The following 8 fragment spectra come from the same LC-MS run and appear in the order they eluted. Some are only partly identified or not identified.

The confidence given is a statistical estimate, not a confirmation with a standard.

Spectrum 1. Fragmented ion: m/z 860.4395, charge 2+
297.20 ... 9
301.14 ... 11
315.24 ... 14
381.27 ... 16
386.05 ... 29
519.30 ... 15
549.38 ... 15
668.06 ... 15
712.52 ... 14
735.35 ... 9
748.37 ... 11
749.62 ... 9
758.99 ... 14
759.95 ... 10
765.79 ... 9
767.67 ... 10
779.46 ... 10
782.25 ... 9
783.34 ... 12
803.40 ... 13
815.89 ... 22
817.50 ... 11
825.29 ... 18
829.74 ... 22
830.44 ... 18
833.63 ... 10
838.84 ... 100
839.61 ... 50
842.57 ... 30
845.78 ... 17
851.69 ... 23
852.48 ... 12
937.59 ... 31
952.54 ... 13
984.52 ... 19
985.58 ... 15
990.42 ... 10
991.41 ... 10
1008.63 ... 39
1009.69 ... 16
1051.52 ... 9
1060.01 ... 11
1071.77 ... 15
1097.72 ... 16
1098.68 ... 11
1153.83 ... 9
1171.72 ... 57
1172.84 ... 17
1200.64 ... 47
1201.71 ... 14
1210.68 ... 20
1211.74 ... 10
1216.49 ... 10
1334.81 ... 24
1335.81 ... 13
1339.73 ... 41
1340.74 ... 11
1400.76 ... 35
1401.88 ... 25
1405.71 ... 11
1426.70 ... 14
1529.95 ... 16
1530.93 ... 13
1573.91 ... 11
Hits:
  (carb)-ASLAYYAASRIESFK (highly likely, 90%)
Modified residues: carbamylation on the N-terminus; Precursor mass error: +1.0 ppm; Source protein: Probable inactive metalloprotease YmfF (ymfF, O31764)
Assignments:
| m/z | ion |
|---|---|
| 381.27 | y3 |
| 779.46 | y6 |
| 937.59 | y8 |
| 1008.63 | y9 |
| 1171.72 | y10 |
| 1334.81 | y11 |
| 668.06 | y11++ |
| 1405.71 | y12 |
| 803.40 | y14++ |
| 315.24 | b3 |
| 549.38 | b5 |
| 712.52 | b6 |
| 783.34 | b7 |
| 1097.72 | b10 |
| 1210.68 | b11 |
| 1339.73 | b12 |
| 1426.70 | b13 |
| 1573.91 | b14 |
| 297.20 | b3-H2O |
| 851.69 | parent-H2O++ |
| 1009.69 | y9 M+1 |
| 1098.68 | b10 M+1 |
| 1172.84 | y10 M+1 |
| 1211.74 | b11 M+1 |
| 1335.81 | y11 M+1 |
| 1340.74 | b12 M+1 |

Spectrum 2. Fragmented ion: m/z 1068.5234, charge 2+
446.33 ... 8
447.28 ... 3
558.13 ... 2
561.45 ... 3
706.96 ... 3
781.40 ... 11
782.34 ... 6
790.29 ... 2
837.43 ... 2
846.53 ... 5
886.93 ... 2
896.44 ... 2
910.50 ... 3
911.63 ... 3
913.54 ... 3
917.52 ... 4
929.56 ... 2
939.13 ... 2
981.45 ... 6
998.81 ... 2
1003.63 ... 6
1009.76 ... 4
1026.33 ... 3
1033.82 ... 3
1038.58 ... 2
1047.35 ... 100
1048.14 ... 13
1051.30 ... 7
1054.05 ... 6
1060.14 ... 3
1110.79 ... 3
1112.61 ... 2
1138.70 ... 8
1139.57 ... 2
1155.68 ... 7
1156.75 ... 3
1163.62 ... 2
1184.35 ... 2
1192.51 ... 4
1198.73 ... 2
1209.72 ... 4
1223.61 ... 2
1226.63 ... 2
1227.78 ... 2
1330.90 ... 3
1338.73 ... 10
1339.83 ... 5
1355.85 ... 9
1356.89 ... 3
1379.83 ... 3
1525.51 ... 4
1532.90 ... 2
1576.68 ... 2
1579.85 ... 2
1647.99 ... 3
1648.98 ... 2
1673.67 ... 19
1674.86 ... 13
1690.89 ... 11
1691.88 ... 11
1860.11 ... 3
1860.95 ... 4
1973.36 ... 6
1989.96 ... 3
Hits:
  (carb)-SGGAELAQRLEAEGYDWIK (highly likely, 85%)
Modified residues: carbamylation on the N-terminus; Precursor mass error: +1.8 ppm; Source protein: Vegetative protein 296 (sufC, P80866)
Assignments:
| m/z | ion |
|---|---|
| 446.33 | y3 |
| 561.45 | y4 |
| 781.40 | y6 |
| 910.50 | y7 |
| 981.45 | y8 |
| 1223.61 | y10 |
| 1379.83 | y11 |
| 1003.63 | y18++ |
| 558.13 | b6 |
| 913.54 | b9 |
| 1155.68 | b11 |
| 1226.63 | b12 |
| 1355.85 | b13 |
| 1690.89 | b16 |
| 1989.96 | b18 |
| 896.44 | b9-NH3 |
| 1138.70 | b11-NH3 |
| 1209.72 | b12-NH3 |
| 1338.73 | b13-NH3 |
| 1673.67 | b16-NH3 |
| 1198.73 | a12 |
| 447.28 | y3 M+1 |
| 782.34 | y6 M+1 |
| 1139.57 | b11-NH3 M+1 |
| 1156.75 | b11 M+1 |
| 1227.78 | b12 M+1 |
| 1339.83 | b13-NH3 M+1 |
| 1356.89 | b13 M+1 |
| 1674.86 | b16-NH3 M+1 |

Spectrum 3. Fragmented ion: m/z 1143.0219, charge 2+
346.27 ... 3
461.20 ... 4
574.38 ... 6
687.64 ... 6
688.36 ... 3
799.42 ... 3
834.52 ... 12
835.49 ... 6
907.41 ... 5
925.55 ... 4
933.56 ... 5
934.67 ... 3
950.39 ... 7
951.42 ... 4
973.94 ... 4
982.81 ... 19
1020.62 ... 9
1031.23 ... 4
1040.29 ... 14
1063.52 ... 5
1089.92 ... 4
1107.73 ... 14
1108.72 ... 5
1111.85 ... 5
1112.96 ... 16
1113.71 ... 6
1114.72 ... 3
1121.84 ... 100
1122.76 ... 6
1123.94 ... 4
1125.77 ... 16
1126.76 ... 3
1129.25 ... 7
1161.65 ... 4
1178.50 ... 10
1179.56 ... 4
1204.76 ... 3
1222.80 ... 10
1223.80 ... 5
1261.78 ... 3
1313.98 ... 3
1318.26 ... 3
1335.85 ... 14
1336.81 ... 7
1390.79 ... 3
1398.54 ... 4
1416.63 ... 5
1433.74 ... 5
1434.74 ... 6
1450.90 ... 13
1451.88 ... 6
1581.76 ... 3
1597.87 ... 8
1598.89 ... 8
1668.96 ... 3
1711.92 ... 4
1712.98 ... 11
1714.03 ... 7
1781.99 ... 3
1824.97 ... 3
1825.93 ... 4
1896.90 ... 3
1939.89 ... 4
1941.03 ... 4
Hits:
  (carb)-YDGGHDFDLDSSVFLLDAAGK (highly likely, 85%)
Modified residues: carbamylation on the N-terminus; Precursor mass error: +0.4 ppm; Source protein: General stress protein 16U (yceD, P80875)
Assignments:
| m/z | ion |
|---|---|
| 346.27 | y4 |
| 461.20 | y5 |
| 574.38 | y6 |
| 687.64 | y7 |
| 834.52 | y8 |
| 933.56 | y9 |
| 1020.62 | y10 |
| 1107.73 | y11 |
| 1222.80 | y12 |
| 1335.85 | y13 |
| 1450.90 | y14 |
| 1597.87 | y15 |
| 1712.98 | y16 |
| 925.55 | y17++ |
| 982.81 | y19++ |
| 1040.29 | y20++ |
| 688.36 | b6 |
| 950.39 | b8 |
| 1063.52 | b9 |
| 1178.50 | b10 |
| 1711.92 | b15 |
| 1824.97 | b16 |
| 1939.89 | b17 |
| 1204.76 | y12-H2O |
| 934.67 | y9 M+1 |
| 951.42 | b8 M+1 |
| 1108.72 | y11 M+1 |
| 1179.56 | b10 M+1 |
| 1223.80 | y12 M+1 |
| 1336.81 | y13 M+1 |
| 1714.03 | y16 M+1 |
| 1941.03 | b17 M+1 |

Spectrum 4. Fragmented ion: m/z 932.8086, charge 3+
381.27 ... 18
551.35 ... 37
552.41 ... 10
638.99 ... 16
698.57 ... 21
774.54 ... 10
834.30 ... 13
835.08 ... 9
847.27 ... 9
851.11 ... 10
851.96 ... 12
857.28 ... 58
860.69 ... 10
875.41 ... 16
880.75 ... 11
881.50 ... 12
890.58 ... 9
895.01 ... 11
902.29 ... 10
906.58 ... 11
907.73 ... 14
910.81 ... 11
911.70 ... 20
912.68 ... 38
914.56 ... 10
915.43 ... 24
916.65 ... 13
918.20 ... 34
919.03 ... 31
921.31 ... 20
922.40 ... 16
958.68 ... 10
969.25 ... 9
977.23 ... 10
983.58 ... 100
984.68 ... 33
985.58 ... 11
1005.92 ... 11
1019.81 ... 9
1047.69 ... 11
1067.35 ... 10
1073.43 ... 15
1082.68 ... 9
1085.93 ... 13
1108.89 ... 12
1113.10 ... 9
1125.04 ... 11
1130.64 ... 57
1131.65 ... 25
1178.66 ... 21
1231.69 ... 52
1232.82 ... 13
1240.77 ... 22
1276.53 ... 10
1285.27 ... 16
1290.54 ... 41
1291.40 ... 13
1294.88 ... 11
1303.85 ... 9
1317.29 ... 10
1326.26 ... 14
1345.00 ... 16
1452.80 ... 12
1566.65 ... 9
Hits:
  (carb)-LTALGEHFAPTLSALTGDEMFPHVAK (less likely, 35%)
Assignments:
| m/z | ion |
|---|---|
| 551.35 | y5 |
| 698.57 | y6 |
| 958.68 | y8 |
| 1073.43 | y9 |
| 1130.64 | y10 |
| 1231.69 | y11 |
| 1345.00 | y12 |
| 907.73 | y17++ |
| 912.68 | b8 |
| 983.58 | b9 |
| 1294.88 | b12 |
| 1452.80 | b14 |
| 834.30 | b16++ |
| 1240.77 | b23++ |
| 1290.54 | b24++ |
| 860.69 | b24+++ |
| 774.54 | b15-H2O++ |
| 552.41 | y5 M+1 |
| 1131.65 | y10 M+1 |
| 1232.82 | y11 M+1 |

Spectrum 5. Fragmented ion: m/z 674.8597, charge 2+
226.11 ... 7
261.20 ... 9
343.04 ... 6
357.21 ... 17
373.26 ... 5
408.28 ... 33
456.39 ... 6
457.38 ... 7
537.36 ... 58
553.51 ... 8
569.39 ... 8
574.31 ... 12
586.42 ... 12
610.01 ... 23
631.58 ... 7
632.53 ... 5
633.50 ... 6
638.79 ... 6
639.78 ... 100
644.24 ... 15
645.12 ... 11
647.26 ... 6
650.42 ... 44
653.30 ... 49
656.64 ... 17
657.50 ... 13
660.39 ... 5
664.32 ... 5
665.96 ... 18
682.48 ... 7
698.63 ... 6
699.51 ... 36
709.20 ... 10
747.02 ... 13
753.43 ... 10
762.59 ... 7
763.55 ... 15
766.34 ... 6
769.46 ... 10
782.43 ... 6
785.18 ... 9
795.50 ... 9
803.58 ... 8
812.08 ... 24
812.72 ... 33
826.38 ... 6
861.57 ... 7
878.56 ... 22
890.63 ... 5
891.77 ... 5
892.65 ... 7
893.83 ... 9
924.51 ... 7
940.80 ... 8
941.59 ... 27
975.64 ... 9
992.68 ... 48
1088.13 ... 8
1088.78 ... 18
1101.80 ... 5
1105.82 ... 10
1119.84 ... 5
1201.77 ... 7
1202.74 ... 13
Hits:
  (carb)-SLLNDILEFNK (highly likely, 90%)
Modified residues: carbamylation on the N-terminus; Precursor mass error: +1.0 ppm; Source protein: Putative carbonic anhydrase YtiB (ytiB, O34872)
Assignments:
| m/z | ion |
|---|---|
| 261.20 | y2 |
| 408.28 | y3 |
| 537.36 | y4 |
| 650.42 | y5 |
| 763.55 | y6 |
| 878.56 | y7 |
| 992.68 | y8 |
| 1105.82 | y9 |
| 553.51 | y9++ |
| 610.01 | y10++ |
| 357.21 | b3 |
| 586.42 | b5 |
| 699.51 | b6 |
| 812.72 | b7 |
| 941.59 | b8 |
| 1202.74 | b10 |
| 633.50 | y5-NH3 |
| 861.57 | y7-NH3 |
| 975.64 | y8-NH3 |
| 1201.77 | y10-NH3 |
| 226.11 | b2-H2O |
| 569.39 | b5-NH3 |
| 682.48 | b6-NH3 |
| 795.50 | b7-NH3 |
| 924.51 | b8-NH3 |
| 665.96 | parent-H2O++ |

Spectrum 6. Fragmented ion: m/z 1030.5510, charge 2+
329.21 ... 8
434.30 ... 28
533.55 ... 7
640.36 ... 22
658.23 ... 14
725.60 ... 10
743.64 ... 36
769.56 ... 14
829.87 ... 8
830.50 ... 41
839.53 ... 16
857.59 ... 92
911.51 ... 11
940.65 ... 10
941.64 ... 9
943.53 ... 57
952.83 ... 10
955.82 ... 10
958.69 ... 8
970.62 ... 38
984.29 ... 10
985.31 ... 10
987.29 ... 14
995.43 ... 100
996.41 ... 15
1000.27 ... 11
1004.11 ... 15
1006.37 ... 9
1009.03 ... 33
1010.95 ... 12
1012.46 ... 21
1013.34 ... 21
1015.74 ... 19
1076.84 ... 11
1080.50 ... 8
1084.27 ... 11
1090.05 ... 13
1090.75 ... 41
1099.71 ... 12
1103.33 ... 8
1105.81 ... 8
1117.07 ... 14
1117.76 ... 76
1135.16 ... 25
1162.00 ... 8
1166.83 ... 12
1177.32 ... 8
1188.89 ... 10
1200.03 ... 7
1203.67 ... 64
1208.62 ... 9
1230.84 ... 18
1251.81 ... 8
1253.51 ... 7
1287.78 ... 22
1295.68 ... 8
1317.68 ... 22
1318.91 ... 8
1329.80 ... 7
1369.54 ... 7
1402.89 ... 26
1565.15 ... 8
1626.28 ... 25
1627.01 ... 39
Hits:
  (carb)-TALETVDGLFLNPLVGETK (highly likely, 90%)
Modified residues: carbamylation on the N-terminus; Precursor mass error: +1.8 ppm; Source protein: Sulfate adenylyltransferase (sat, O34764)
Assignments:
| m/z | ion |
|---|---|
| 434.30 | y4 |
| 533.55 | y5 |
| 743.64 | y7 |
| 857.59 | y8 |
| 970.62 | y9 |
| 1117.76 | y10 |
| 1230.84 | y11 |
| 1287.78 | y12 |
| 1402.89 | y13 |
| 958.69 | y18++ |
| 329.21 | b3 |
| 830.50 | b8 |
| 943.53 | b9 |
| 1090.75 | b10 |
| 1203.67 | b11 |
| 1317.68 | b12 |
| 1627.01 | b15 |
| 725.60 | y7-H2O |
| 839.53 | y8-H2O |
| 1099.71 | y10-H2O |
| 640.36 | b6-H2O |

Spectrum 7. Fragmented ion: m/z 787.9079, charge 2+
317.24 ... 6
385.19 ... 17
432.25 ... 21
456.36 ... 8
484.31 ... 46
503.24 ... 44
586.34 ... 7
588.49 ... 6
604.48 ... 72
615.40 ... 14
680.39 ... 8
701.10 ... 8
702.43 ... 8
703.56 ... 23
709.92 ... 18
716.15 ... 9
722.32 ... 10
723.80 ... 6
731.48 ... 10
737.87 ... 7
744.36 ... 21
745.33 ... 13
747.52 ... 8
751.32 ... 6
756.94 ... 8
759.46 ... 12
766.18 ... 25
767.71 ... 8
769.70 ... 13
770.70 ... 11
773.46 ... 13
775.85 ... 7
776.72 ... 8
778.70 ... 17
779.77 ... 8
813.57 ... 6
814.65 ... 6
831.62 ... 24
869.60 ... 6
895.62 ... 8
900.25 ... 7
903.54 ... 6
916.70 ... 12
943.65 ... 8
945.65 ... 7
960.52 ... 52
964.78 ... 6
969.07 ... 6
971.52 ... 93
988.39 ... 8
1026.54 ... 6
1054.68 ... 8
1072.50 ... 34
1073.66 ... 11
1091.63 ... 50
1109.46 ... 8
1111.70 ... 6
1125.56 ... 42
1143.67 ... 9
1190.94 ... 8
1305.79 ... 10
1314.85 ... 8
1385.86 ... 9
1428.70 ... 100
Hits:
  (carb)-ILDVMEQVTADGIK (highly likely, 90%)
Modified residues: carbamylation on the N-terminus; Precursor mass error: -0.6 ppm; Source protein: Probable tartrate dehydrogenase/decarboxylase (ycsA, P42958)
Assignments:
| m/z | ion |
|---|---|
| 317.24 | y3 |
| 432.25 | y4 |
| 503.24 | y5 |
| 604.48 | y6 |
| 703.56 | y7 |
| 831.62 | y8 |
| 960.52 | y9 |
| 1091.63 | y10 |
| 1305.79 | y12 |
| 709.92 | y13++ |
| 385.19 | b3 |
| 484.31 | b4 |
| 615.40 | b5 |
| 744.36 | b6 |
| 971.52 | b8 |
| 1072.50 | b9 |
| 1143.67 | b10 |
| 1428.70 | b13 |
| 586.34 | y6-H2O |
| 813.57 | y8-H2O |
| 1054.68 | b9-H2O |
| 1125.56 | b10-H2O |
| 456.36 | a4 |
| 943.65 | y9-NH3 or a8 |
| 778.70 | parent-H2O++ |
| 1073.66 | b9 M+1 |

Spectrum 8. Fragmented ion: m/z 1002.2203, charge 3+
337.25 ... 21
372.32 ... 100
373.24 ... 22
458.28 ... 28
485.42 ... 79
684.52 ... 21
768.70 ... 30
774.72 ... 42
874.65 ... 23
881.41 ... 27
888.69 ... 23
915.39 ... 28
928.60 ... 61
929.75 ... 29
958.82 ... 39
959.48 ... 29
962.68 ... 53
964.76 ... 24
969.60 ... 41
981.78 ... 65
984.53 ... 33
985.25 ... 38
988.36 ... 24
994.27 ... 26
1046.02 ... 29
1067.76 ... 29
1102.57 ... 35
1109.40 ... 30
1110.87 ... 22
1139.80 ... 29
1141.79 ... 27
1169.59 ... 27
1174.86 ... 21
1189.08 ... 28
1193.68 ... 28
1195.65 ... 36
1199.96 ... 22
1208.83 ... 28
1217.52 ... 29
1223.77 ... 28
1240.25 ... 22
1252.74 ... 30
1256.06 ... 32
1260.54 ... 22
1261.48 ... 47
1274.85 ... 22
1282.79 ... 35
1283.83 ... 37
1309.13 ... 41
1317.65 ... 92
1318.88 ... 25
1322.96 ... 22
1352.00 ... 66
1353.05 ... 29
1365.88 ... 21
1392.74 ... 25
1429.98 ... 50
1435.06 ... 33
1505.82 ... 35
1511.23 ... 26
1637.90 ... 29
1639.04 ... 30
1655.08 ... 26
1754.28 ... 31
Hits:
  (carb)-TLISNPVNIADAVAEADLLIC(cam)AVLIPGAK (about even, 40%)
Assignments:
| m/z | ion |
|---|---|
| 372.32 | y4 |
| 485.42 | y5 |
| 928.60 | y9 |
| 1217.52 | y24++ |
| 458.28 | b4 |
| 1252.74 | b12 |
| 1429.98 | b28++ |
| 1317.65 | y26++ or b25++ |
| 1365.88 | b26++ or y13-NH3 |
| 373.24 | y4 M+1 |
| 929.75 | y9 M+1 |

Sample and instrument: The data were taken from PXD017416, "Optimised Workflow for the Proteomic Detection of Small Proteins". The sample was prepared from Bacillus subtilis subsp. subtilis str. 168. Recorded for this sample: strain: 168 trp+; material: cells; extract: Lys-C digest; method: LTQ Orbitrap Elite, CID. MS/MS fragmentation: CID. Fragment m/z values are accurate only to about 0.5.